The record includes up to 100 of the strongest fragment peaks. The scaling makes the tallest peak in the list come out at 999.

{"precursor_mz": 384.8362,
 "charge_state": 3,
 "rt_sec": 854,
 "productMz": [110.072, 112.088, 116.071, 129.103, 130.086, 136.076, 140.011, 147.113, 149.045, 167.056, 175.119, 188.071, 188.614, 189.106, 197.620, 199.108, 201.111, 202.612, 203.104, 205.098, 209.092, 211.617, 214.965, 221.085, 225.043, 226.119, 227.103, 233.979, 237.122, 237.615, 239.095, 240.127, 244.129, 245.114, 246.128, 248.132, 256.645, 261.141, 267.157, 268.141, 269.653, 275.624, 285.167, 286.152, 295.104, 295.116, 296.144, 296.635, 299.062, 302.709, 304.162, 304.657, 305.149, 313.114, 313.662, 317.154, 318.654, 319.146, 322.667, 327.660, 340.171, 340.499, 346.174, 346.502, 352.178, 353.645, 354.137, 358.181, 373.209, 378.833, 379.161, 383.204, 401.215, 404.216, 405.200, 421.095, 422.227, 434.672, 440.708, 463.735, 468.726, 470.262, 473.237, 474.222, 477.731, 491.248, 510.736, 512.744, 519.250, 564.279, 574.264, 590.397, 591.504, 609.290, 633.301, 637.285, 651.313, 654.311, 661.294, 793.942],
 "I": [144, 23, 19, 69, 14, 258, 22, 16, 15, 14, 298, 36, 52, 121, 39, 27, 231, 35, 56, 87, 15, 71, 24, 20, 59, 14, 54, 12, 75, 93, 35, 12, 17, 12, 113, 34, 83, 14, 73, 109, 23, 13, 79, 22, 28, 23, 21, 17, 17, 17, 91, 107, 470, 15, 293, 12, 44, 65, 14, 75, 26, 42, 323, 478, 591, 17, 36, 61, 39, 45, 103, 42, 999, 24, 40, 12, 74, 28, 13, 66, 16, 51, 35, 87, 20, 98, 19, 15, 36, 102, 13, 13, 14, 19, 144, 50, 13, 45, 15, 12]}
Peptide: QRHS[Phospho]YPER (99%)
PTMs: phosphorylation on S4
Chemical formula: C45H70N17O17P
Calculated monoisotopic mass: 1151.4873 Da
Precursor mass error: -0.5 ppm
Explained intensity: 54%
Protein match: GTPase-activating protein and VPS9 domain-containing protein 1 (GAPVD1, Q14C86)
Protein positions: 889-896
Residues the ladder does not order: Q1-R2
What each peak is: H immonium at 110.072, R-NH3 immonium at 112.088, Y immonium at 136.076, y1 at 175.119, PE-CO internal at 199.108, y3(2+) at 201.111, b3-H2O(2+) at 202.612, b3-NH3(2+) at 203.104, PE-H2O internal at 209.092, b3(2+) at 211.617, PE internal at 227.103, b4-H3PO4(2+) at 246.128, b2-H2O at 267.157, b2-NH3 at 268.141, b2 at 285.167, y2-H2O at 286.152, b4(2+) at 295.116, y2 at 304.162, y5-H3PO4(2+) at 317.154, b5-H3PO4(2+) at 327.660, parent-H3PO4(3+) at 352.178, parent-H2O(3+) at 378.833, parent-NH3(3+) at 379.161, y3-H2O at 383.204, y3 at 401.215, b3-H2O at 404.216, b3-NH3 at 405.200, b3 at 422.227, y6(2+) at 434.672, b7-H3PO4(2+) at 440.708, y7-H3PO4(2+) at 463.735, b4-H3PO4 at 491.248, y4 at 564.279, y5-H3PO4 at 633.301, b5-H3PO4 at 654.311

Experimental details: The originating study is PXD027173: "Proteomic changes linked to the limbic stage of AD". The sample analysed here came from Homo sapiens. Proteolysis was carried out with trypsin. MS/MS on Q Exactive HF, fragmentation by HCD.